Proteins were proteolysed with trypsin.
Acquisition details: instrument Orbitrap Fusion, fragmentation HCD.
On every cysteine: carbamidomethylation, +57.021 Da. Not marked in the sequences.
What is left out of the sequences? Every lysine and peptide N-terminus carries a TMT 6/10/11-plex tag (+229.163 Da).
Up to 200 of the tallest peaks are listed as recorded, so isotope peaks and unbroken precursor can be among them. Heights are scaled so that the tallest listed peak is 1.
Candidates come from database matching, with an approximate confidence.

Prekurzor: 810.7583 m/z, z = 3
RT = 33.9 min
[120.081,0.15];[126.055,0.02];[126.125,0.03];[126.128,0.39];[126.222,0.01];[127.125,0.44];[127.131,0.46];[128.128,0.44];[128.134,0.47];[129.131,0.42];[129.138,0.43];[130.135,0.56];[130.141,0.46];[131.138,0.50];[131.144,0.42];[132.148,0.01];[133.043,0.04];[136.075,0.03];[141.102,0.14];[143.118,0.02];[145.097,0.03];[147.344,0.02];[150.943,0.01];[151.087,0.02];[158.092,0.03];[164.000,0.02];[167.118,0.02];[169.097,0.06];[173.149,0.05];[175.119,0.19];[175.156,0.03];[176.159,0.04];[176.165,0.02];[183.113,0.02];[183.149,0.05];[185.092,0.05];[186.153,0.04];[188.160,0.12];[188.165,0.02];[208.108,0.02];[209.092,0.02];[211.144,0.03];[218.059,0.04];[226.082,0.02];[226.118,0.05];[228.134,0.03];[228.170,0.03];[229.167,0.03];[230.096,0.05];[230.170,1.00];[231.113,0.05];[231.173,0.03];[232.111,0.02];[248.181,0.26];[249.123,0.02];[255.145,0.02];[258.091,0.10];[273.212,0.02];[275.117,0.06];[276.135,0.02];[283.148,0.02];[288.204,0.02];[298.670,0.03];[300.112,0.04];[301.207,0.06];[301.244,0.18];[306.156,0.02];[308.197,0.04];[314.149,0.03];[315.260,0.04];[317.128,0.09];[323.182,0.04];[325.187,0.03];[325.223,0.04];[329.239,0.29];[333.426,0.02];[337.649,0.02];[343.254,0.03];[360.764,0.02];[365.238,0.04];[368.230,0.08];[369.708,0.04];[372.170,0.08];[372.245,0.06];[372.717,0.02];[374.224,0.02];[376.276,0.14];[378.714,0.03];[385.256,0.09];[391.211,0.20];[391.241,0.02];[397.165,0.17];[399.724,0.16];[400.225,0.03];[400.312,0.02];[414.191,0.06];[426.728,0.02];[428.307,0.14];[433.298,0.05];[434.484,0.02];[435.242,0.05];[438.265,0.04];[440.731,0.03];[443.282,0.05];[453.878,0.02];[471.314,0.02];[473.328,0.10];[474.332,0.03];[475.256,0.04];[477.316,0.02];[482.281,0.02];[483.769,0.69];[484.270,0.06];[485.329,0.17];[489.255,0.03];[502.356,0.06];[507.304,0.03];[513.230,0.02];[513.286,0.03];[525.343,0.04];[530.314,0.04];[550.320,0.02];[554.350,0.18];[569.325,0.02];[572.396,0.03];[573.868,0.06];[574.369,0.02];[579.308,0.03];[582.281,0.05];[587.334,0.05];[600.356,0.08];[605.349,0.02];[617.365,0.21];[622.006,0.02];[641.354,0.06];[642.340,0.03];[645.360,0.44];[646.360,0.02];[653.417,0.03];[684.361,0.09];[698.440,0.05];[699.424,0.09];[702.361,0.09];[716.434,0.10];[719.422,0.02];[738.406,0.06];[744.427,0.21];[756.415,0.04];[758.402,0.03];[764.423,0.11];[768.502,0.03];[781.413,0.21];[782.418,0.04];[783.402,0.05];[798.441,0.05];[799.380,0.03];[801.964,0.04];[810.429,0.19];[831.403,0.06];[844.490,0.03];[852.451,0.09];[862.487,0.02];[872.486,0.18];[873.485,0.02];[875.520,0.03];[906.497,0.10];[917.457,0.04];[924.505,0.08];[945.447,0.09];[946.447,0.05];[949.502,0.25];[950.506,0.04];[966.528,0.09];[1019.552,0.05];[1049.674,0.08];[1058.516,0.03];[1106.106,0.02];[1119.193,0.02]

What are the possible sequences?
  VVGCVQFTTAGDPAPCRPLR: very high

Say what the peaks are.
immonium F = 120.081, reporter ion = 126.125, reporter ion = 126.128, reporter ion = 127.125, reporter ion = 127.131, reporter ion = 128.128, reporter ion = 128.134, reporter ion = 129.131, reporter ion = 129.138, reporter ion = 130.135, reporter ion = 130.141, reporter ion = 131.138, reporter ion = 131.144, reporter ion M+1 = 132.148, immonium C(cam) = 133.043, internal PA-CO = 141.102, y1-NH3+ = 158.092, internal PA = 169.097, y1+ = 175.119, internal PL-CO = 183.149, internal PL = 211.144, internal GC = 218.059, internal VQ = 228.134, internal PC-CO = 230.096, whole tag = 230.170, internal FT-H2O = 231.113, whole tag M+1 = 231.173, internal FT = 249.123, internal PC = 258.091, internal QF = 276.135, y2+ = 288.204, a1+ = 301.244, internal VGC = 317.128, b1+ = 329.239, y3-NH3+ = 368.230, y3+ = 385.256, y6-NH3++ = 391.211, y6++ = 399.724, y6++ M+1 = 400.225, a2+ = 400.312, internal PCR = 414.191, y7-NH3++ = 426.728, b2+ = 428.307, y7++ = 435.242, y8-NH3++ = 475.256, y8++ = 483.769, y8++ M+1 = 484.270, b3+ = 485.329, internal PAPCR = 582.281, a4+ = 617.365, b4+ = 645.360, b4+ M+1 = 646.360, y5-NH3+ = 684.361, a5+ = 716.434, b5+ = 744.427, y6-NH3+ = 781.413, y6-NH3+ M+1 = 782.418, y6+ = 798.441, a6+ = 844.490, y7-NH3+ = 852.451, b6+ = 872.486, b6+ M+1 = 873.485, y8-NH3+ = 949.502, y8-NH3+ M+1 = 950.506, y8+ = 966.528, b7+ = 1019.552

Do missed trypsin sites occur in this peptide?
No, none.

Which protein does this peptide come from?
Leucine-rich repeat and fibronectin type III domain-containing protein 1 (Lrfn1, P0C7J6), residues 509 to 528.

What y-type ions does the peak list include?
y1, y2, y3, y6, y7 and y8.

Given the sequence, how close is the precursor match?
Theory gives m/z 810.7576; the error is then +0.8 ppm.